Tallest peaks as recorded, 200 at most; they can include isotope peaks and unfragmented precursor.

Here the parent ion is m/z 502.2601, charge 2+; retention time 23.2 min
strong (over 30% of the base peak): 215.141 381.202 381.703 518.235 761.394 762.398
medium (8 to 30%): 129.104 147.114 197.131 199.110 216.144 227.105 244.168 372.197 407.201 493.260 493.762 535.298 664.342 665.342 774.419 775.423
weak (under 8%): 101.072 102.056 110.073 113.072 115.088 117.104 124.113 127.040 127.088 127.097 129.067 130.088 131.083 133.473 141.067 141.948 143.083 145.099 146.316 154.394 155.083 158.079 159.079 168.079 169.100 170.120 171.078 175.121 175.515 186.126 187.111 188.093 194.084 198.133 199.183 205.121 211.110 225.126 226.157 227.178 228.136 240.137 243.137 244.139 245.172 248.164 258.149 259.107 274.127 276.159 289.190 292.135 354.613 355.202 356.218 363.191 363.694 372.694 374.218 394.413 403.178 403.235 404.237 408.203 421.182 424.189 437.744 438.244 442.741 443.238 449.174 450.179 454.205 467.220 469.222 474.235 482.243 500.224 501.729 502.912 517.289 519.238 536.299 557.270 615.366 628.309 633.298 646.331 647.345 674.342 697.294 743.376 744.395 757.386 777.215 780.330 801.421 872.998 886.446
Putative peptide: ELPEKM[Dioxidation]PK (0.90)
Formula: C43H74N10O15S; Calculated mass: 1002.5056 Da; Cleavages seen: 7 of 7; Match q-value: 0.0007; Neutral mass: 1002.506 Da; Order not shown by the fragments: none
Fragment annotation: 102.056 (a1) | 129.104 (y1-H2O) | 130.088 (y1-NH3) | 147.114 (y1) | 199.110 (int. PE-CO) | 215.141 (a2) | 216.144 (a2+i) | 225.126 (b2-H2O) | 226.157 (y2-H2O) | 227.105 (int. PE) | 240.137 (int. EK-H2O) | 243.137 (b2) | 244.139 (b2+i) | 244.168 (y2) | 245.172 (y2+i) | 258.149 (int. EK) | 292.135 (int. KM[Dioxidation]) | 355.202 (int. PEK) | 372.197 (y6-H2O^2) | 372.694 (y6-H2O^2+i) | 381.202 (y6^2) | 381.703 (y6^2+i) | 407.201 (y3) | 408.203 (y3+i) | 421.182 (int. EKM[Dioxidation]) | 437.744 (y7^2) | 493.260 (precursor-H2O^2) | 493.762 (precursor-H2O^2+i) | 517.289 (y4-H2O) | 518.235 (int. PEKM[Dioxidation]) | 519.238 (int. PEKM[Dioxidation]+i) | 535.298 (y4) | 536.299 (y4+i) | 646.331 (y5-H2O) | 664.342 (y5) | 665.342 (y5+i) | 761.394 (y6) | 762.398 (y6+i)

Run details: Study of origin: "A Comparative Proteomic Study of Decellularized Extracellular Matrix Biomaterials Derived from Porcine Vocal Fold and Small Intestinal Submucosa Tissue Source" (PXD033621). Source organism: Sus scrofa. The sample: material: small intestinal submucosa; treatment: decellularized (commercial). Proteins were proteolysed with trypsin. The spectra were recorded on Orbitrap Fusion.